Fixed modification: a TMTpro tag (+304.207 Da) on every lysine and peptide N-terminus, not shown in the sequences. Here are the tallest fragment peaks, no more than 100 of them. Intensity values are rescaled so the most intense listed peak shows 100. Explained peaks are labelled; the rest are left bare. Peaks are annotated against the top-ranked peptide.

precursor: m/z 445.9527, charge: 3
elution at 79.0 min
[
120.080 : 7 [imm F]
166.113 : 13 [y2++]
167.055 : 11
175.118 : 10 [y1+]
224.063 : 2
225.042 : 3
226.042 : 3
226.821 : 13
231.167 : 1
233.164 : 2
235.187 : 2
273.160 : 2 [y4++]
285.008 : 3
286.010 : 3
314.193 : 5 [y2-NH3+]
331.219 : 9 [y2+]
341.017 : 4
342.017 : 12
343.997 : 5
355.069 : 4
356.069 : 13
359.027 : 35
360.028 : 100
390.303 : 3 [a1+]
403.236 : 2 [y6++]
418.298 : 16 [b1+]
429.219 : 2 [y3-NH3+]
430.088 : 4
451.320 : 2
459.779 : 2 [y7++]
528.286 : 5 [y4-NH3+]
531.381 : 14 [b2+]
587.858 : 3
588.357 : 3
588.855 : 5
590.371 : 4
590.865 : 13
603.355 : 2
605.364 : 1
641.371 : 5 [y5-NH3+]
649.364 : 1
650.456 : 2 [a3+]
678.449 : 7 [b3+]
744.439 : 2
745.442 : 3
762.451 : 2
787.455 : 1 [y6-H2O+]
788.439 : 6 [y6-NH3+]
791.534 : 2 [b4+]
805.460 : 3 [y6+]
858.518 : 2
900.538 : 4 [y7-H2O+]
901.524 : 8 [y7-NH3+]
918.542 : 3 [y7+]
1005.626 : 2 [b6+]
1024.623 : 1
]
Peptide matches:
1. ILFLVDRR (confidence 0.99)
PTMs: only the fixed ones
Theoretical neutral mass: 1334.8359 Da
Precursor mass error: +0.3 ppm
Share of listed intensity explained: 33%
Observed mass: 1334.836 Da

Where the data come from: Proteins were subjected to digestion with trypsin. Data were collected on Orbitrap Fusion Lumos.